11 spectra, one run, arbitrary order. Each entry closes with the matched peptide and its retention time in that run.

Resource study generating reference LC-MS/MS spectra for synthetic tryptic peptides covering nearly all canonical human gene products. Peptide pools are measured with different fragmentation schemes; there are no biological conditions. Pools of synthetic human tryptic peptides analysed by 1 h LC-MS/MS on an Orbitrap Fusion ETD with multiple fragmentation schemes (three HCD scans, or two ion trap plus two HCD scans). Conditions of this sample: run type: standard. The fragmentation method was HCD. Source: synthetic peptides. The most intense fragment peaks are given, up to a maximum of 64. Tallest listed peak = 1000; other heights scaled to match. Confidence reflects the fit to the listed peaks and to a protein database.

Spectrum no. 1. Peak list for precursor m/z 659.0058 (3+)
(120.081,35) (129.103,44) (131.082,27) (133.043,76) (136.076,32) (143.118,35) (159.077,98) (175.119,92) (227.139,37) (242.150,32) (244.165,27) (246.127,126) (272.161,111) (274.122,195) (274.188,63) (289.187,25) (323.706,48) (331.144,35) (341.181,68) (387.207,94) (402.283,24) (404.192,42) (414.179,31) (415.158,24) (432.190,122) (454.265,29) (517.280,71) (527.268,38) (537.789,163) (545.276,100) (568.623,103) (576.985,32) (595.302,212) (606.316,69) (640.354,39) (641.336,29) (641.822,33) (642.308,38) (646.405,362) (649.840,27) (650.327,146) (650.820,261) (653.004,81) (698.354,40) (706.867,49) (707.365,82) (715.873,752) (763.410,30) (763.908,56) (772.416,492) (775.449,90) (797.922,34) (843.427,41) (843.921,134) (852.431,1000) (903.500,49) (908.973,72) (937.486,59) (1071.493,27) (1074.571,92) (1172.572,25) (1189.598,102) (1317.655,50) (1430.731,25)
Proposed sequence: TGIC[Carbamidomethyl]LLQDGNQEPFKVR (very strong)
Annotation: 120.081 immonium F | 131.082 a2 | 133.043 immonium C(cam) | 159.077 b2 | 175.119 y1 | 242.150 internal LQ | 244.165 a3 | 246.127 internal IC[Carbamidomethyl]-28 | 272.161 b3 | 274.122 internal IC[Carbamidomethyl] | 274.188 y2 | 323.706 y5(2+) | 331.144 internal GIC[Carbamidomethyl] | 387.207 internal IC[Carbamidomethyl]L | 402.283 y3 | 414.179 b4-18 | 415.158 internal QDGN | 432.190 b4 | 517.280 a5 | 527.268 b5-18 | 537.789 y9(2+) | 545.276 b5 | 568.623 y14(3+) | 595.302 y10(2+) | 606.316 y15(3+) | 640.354 b6-18 | 646.405 y5 | 650.327 y11-18(2+) | 650.820 y11-17(2+) | 653.004 prec-18(3+) | 706.867 y12-18(2+) | 707.365 y12-17(2+) | 715.873 y12(2+) | 763.410 y13-18(2+) | 763.908 y13-17(2+) | 772.416 y13(2+) | 775.449 y6 | 843.427 y14-18(2+) | 843.921 y14-17(2+) | 852.431 y14(2+) | 903.500 y7 | 908.973 y15(2+) | 937.486 y16(2+) | 1074.571 y9 | 1172.572 y10-17 | 1189.598 y10 | 1317.655 y11 | 1430.731 y12
Eluted at 40.1 min

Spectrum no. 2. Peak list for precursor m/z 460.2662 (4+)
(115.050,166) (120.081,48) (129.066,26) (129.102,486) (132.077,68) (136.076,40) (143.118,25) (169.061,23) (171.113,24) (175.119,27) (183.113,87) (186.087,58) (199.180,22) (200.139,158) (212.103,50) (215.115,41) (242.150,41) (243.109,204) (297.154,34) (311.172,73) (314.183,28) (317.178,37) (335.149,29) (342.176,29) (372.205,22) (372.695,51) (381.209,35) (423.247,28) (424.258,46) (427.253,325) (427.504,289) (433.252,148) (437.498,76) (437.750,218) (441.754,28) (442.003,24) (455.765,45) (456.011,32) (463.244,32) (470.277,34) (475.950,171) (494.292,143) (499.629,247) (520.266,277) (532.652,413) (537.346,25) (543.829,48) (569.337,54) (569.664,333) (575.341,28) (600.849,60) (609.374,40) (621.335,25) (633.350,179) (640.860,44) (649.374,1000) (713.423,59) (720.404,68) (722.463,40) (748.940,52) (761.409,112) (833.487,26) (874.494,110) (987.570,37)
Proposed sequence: GGQVAKPNVILQIGKC[Carbamidomethyl]R (very strong)
Annotation: 115.050 b2 | 143.118 internal VA-28 | 171.113 internal VA | 175.119 y1 | 186.087 internal GQ | 200.139 internal AK | 212.103 internal PN | 215.115 a3 | 242.150 internal LQ | 243.109 b3 | 311.172 b7-17(2+) | 314.183 a4 | 317.178 y5(2+) | 335.149 y2 | 342.176 b4 | 372.695 y6-17(2+) | 381.209 y6(2+) | 424.258 internal PNVI | 433.252 y11(3+) | 437.750 y7(2+) | 455.765 prec-18(4+) | 456.011 prec-17(4+) | 463.244 y3 | 475.950 y12(3+) | 494.292 y8(2+) | 499.629 y13(3+) | 520.266 y4 | 532.652 y14(3+) | 543.829 y9(2+) | 575.341 y15(3+) | 600.849 y10(2+) | 621.335 b7-17 | 633.350 y5 | 640.860 y11-17(2+) | 649.374 y11(2+) | 713.423 y12(2+) | 748.940 y13(2+) | 761.409 y6 | 874.494 y7 | 987.570 y8
Eluted at 31.0 min

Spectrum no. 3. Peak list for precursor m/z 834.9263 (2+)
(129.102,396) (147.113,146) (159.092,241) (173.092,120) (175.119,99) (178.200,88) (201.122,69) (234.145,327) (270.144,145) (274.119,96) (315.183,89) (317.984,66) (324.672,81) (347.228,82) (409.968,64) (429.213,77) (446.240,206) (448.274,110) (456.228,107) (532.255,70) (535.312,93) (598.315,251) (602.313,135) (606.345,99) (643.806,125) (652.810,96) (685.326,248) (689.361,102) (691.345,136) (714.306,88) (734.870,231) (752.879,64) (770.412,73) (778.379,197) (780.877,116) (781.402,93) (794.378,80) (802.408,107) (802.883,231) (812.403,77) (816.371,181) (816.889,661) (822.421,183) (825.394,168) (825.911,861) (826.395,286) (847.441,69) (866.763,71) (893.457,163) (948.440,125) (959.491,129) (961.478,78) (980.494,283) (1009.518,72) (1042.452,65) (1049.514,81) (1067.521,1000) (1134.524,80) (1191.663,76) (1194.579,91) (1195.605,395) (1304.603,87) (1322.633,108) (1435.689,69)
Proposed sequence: LSSWKSSASEASTISK (very strong)
Annotation: 129.102 y1-18 | 147.113 y1 | 159.092 immonium W | 201.122 b2 | 234.145 y2 | 270.144 b3-18 | 274.119 internal SW | 315.183 internal WK | 347.228 y3 | 448.274 y4 | 456.228 b4-18 | 532.255 b10(2+) | 535.312 y5 | 598.315 y12(2+) | 606.345 y6 | 652.810 b13-18(2+) | 689.361 b6 | 691.345 y13(2+) | 734.870 y14(2+) | 752.879 b15-18(2+) | 778.379 y15(2+) | 822.421 y8 | 825.911 prec-18(2+) | 847.441 b8 | 893.457 y9 | 980.494 y10 | 1049.514 y11-18 | 1067.521 y11 | 1134.524 b11 | 1195.605 y12 | 1304.603 b13-18 | 1322.633 b13 | 1435.689 b14
Eluted at 24.2 min

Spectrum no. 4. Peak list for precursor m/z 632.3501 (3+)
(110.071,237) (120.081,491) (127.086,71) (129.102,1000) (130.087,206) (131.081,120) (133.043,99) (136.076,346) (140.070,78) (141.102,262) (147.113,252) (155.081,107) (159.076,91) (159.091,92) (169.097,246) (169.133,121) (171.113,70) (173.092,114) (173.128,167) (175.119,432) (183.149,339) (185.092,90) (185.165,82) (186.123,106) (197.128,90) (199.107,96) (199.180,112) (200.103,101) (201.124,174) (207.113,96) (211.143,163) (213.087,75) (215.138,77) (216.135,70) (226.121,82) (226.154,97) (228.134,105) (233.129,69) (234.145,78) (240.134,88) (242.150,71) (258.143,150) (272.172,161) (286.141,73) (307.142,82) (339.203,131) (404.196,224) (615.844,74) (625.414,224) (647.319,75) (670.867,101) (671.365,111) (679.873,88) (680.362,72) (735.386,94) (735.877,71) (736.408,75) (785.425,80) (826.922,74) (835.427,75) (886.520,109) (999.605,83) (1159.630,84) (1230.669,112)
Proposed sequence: SAPAPIQAC[Carbamidomethyl]LNFPKKPR (very strong)
Annotation: 120.081 immonium F | 131.081 a2 | 133.043 immonium C(cam) | 159.076 b2 | 175.119 y1 | 228.134 a3 | 240.134 internal APA | 272.172 y2 | 339.203 internal PIQ | 615.844 y10(2+) | 625.414 y5 | 671.365 y11-17(2+) | 679.873 y11(2+) | 736.408 b8 | 886.520 y7 | 999.605 y8 | 1159.630 y9 | 1230.669 y10
Eluted at 32.6 min

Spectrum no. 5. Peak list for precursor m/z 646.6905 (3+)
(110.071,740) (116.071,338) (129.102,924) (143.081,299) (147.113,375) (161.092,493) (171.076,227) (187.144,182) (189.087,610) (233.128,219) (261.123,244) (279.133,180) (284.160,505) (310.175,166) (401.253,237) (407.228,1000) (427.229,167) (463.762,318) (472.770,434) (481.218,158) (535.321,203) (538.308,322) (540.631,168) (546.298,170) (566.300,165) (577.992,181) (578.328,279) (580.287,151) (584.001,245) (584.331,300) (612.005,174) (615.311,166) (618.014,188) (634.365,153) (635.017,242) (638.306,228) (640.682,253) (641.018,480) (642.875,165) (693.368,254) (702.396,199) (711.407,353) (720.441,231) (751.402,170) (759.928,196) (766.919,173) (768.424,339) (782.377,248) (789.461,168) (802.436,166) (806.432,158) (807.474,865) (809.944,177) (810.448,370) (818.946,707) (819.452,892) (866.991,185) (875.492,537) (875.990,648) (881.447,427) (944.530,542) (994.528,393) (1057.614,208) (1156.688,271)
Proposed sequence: STLTNHQVIHSGKKPYK (very strong)
Annotation: 110.071 immonium H | 129.102 y1-18 | 147.113 y1 | 161.092 a2 | 171.076 b2-18 | 189.087 b2 | 233.128 internal PY-28 | 261.123 internal PY | 284.160 b3-18 | 310.175 y2 | 401.253 internal SGKK | 407.228 y3 | 463.762 y8-18(2+) | 472.770 y8(2+) | 481.218 internal TNHQ | 535.321 y4 | 546.298 y14(3+) | 566.300 b10(2+) | 634.365 y11-17(2+) | 640.682 prec-18(3+) | 641.018 prec-17(3+) | 642.875 y11(2+) | 693.368 b13-18(2+) | 702.396 y12-18(2+) | 711.407 y12(2+) | 720.441 y6 | 768.424 y13(2+) | 782.377 b7 | 789.461 y7-18 | 806.432 b15-17(2+) | 807.474 y7 | 809.944 y14-18(2+) | 818.946 y14(2+) | 819.452 y14(2+) M+1 | 875.492 y15(2+) | 875.990 y15(2+) M+1 | 881.447 b8 | 944.530 y8 | 994.528 b9 | 1057.614 y9 | 1156.688 y10
Eluted at 13.1 min

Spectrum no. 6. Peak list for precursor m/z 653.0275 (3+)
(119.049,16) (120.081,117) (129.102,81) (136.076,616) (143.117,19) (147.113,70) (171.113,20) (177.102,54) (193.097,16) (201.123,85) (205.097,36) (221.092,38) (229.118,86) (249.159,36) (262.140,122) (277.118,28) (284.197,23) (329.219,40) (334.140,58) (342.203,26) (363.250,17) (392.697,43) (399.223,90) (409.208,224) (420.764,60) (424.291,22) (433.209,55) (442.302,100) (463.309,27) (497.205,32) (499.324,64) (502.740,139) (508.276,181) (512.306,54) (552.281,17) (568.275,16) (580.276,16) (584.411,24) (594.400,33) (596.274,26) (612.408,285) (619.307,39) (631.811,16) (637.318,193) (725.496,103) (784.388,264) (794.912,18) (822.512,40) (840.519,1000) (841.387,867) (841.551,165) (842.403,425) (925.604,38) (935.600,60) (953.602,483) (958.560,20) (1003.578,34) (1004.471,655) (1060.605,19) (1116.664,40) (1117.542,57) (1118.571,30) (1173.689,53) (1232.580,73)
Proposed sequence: KTVIGLLDIYGFEVFDK (very strong)
Annotation: 120.081 immonium F | 129.102 y1-18 | 136.076 immonium Y | 143.117 internal IG-28 | 147.113 y1 | 171.113 internal IG | 177.102 internal GF-28 | 193.097 internal YG-28 | 201.123 internal TV | 205.097 internal GF | 221.092 internal YG | 229.118 internal LD | 262.140 y2 | 277.118 internal FE | 284.197 internal IGL | 329.219 b3 | 334.140 internal GFE | 342.203 internal LLD | 363.250 b7(2+) | 392.697 y6(2+) | 399.223 internal GLLD | 409.208 y3 | 420.764 b8(2+) | 424.291 b4-18 | 433.209 internal GFEV | 442.302 b4 | 497.205 internal YGFE | 499.324 b5 | 502.740 y8(2+) | 508.276 y4 | 584.411 a6 | 594.400 b6-18 | 612.408 b6 | 619.307 y5-18 | 637.318 y5 | 725.496 b7 | 784.388 y6 | 822.512 b8-18 | 840.519 b8 | 925.604 a9 | 935.600 b9-18 | 953.602 b9 | 1004.471 y8 | 1116.664 b10 | 1173.689 b11 | 1232.580 y10
Eluted at 58.6 min

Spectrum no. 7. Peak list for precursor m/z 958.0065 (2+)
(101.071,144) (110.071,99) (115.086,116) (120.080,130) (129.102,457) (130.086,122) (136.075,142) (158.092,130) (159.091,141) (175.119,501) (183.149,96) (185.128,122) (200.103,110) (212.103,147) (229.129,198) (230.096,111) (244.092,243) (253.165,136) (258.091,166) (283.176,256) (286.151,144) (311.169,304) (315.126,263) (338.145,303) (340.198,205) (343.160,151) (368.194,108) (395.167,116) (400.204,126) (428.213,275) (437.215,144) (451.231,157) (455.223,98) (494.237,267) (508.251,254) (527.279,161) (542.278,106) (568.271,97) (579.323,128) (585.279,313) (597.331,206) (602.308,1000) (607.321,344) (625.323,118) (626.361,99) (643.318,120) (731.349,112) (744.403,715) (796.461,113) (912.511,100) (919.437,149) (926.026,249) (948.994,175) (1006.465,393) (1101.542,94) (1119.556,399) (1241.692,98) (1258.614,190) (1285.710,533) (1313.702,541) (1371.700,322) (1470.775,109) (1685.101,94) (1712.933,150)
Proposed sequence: IAQDVLRLSSTEPC[Carbamidomethyl]GLR (very strong)
Annotation: 101.071 immonium Q | 158.092 y1-17 | 175.119 y1 | 185.128 b2 | 200.103 internal AQ | 230.096 internal PC[Carbamidomethyl]-28 | 244.092 internal QD | 258.091 internal PC[Carbamidomethyl] | 343.160 internal QDV | 428.213 b4 | 527.279 b5 | 585.279 y5-17 | 602.308 y5 | 731.349 y6 | 744.403 y13(2+) | 796.461 b7 | 919.437 y8 | 948.994 prec-18(2+) | 1006.465 y9 | 1101.542 y10-18 | 1119.556 y10 | 1258.614 y11-17 | 1285.710 a12 | 1313.702 b12 | 1371.700 y12-17 | 1470.775 y13-17
Eluted at 36.8 min

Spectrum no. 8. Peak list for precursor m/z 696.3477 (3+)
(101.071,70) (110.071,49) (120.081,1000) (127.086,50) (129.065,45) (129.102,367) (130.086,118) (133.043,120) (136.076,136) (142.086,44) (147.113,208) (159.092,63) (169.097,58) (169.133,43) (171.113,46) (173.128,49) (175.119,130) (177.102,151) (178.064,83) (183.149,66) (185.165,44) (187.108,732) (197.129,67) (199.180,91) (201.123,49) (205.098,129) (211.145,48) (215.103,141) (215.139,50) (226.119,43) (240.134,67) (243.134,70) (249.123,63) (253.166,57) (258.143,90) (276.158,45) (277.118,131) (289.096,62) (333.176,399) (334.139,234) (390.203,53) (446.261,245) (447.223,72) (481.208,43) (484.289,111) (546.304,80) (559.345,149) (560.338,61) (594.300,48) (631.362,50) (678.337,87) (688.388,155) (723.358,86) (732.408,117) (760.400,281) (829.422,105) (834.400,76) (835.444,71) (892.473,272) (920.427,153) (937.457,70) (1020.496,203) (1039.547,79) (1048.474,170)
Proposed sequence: DVLRFEC[Carbamidomethyl]QFGFELIGEK (very strong)
Annotation: 101.071 immonium Q | 120.081 immonium F | 129.102 y1-18 | 130.086 y1-17 | 133.043 immonium C(cam) | 147.113 y1 | 171.113 internal IG | 177.102 internal FG-28 | 187.108 a2 | 205.098 internal FG | 215.103 b2 | 215.139 internal EL-28 | 243.134 internal EL | 249.123 internal FE-28 | 258.143 y2-18 | 276.158 y2 | 277.118 internal FE | 289.096 internal C[Carbamidomethyl]Q | 333.176 y3 | 334.139 internal GFE | 390.203 internal FEL | 446.261 y4 | 447.223 internal GFEL | 481.208 internal FGFE | 484.289 b4 | 546.304 internal LRFE | 559.345 y5 | 631.362 b5 | 688.388 y6 | 732.408 a6 | 760.400 b6 | 892.473 y8 | 920.427 b7 | 1020.496 a8 | 1039.547 y9 | 1048.474 b8
Eluted at 53.2 min

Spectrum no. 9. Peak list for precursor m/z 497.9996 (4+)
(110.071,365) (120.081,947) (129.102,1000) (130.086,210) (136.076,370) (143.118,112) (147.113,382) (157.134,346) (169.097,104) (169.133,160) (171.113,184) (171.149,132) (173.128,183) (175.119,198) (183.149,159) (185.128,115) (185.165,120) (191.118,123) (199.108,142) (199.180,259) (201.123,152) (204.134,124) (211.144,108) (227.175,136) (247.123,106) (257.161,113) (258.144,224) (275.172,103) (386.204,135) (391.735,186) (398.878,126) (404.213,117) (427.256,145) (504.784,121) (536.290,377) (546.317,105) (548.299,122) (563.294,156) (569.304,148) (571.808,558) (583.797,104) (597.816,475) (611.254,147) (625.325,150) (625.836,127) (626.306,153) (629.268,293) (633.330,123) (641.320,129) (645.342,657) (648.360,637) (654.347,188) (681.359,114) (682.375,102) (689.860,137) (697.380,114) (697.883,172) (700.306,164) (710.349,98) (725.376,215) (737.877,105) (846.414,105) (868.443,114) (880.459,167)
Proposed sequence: TPVGC[Carbamidomethyl]NAFAFNRHLEQK (very strong)
Annotation: 110.071 immonium H | 120.081 immonium F | 129.102 y1-18 | 130.086 y1-17 | 147.113 y1 | 171.113 a2 | 199.108 b2 | 257.161 y2-18 | 258.144 y2-17 | 275.172 y2 | 386.204 y3-18 | 404.213 y3 | 536.290 y8(2+) | 563.294 y9-17(2+) | 571.808 y9(2+) | 611.254 b6-18 | 629.268 b6 | 645.342 y10(2+) | 654.347 y5 | 700.306 b7 | 737.877 y12(2+) | 846.414 y14(2+)
Eluted at 29.2 min

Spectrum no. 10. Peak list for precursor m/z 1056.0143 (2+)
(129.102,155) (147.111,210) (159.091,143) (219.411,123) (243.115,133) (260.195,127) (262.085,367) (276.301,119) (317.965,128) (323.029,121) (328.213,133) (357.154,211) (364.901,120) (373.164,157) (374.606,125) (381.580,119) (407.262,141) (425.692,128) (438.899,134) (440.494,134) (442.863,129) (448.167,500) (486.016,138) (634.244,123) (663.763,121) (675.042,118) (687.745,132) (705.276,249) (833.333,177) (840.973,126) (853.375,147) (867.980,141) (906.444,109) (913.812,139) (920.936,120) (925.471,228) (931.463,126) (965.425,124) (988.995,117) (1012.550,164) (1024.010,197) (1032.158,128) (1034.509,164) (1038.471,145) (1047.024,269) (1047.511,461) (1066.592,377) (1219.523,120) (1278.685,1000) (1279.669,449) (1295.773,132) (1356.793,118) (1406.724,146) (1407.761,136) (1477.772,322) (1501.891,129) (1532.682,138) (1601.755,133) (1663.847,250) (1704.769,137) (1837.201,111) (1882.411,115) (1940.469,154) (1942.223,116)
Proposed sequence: TC[Carbamidomethyl]WWAQPDFRAIGDFLK (very strong)
Annotation: 129.102 y1-18 | 147.111 y1 | 159.091 immonium W | 260.195 y2 | 262.085 b2 | 373.164 internal WW | 407.262 y3 | 448.167 b3 | 634.244 b4 | 705.276 b5 | 833.333 b6 | 925.471 y15(2+) | 1047.511 prec-17(2+) | 1066.592 y9 | 1278.685 y11 | 1406.724 y12 | 1477.772 y13 | 1532.682 b12 | 1663.847 y14 | 1704.769 b14
Eluted at 56.1 min

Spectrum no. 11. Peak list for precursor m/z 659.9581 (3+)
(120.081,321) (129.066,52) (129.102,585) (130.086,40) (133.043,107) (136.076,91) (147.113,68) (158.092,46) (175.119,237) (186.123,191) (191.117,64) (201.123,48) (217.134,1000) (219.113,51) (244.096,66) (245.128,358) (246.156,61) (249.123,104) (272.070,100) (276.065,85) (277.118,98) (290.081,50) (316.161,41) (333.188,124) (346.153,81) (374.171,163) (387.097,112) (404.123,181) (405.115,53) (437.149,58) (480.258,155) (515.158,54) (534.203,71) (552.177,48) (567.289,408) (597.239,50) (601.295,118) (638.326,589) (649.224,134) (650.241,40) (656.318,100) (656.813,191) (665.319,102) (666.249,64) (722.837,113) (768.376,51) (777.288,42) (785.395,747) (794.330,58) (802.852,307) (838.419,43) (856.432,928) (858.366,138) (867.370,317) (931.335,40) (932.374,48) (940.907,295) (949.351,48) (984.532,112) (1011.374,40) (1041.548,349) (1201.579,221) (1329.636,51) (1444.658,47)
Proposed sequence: PFEC[Carbamidomethyl]DQC[Carbamidomethyl]GKAFASFSAR (very strong)
Annotation: 120.081 immonium F | 133.043 immonium C(cam) | 158.092 y1-17 | 175.119 y1 | 186.123 internal GK | 191.117 internal AF-28 | 217.134 a2 | 219.113 internal AF | 245.128 b2 | 246.156 y2 | 249.123 internal FE-28 | 272.070 internal EC[Carbamidomethyl]-18 | 276.065 internal C[Carbamidomethyl]D | 277.118 internal FE | 290.081 internal EC[Carbamidomethyl] | 316.161 y3-17 | 333.188 y3 | 346.153 internal C[Carbamidomethyl]GK | 374.171 b3 | 404.123 internal C[Carbamidomethyl]DQ | 437.149 internal FEC[Carbamidomethyl] | 480.258 y4 | 534.203 b4 | 552.177 internal FEC[Carbamidomethyl]D | 567.289 y5 | 597.239 b10(2+) | 601.295 y11(2+) | 638.326 y6 | 649.224 b5 | 656.318 y12-18(2+) | 656.813 y12-17(2+) | 665.319 y12(2+) | 722.837 y13(2+) | 777.288 b6 | 785.395 y7 | 802.852 y14(2+) | 838.419 y8-18 | 856.432 y8 | 858.366 y15-18(2+) | 867.370 y15(2+) | 940.907 y16(2+) | 984.532 y9 | 1041.548 y10 | 1201.579 y11 | 1329.636 y12 | 1444.658 y13
Eluted at 33.2 min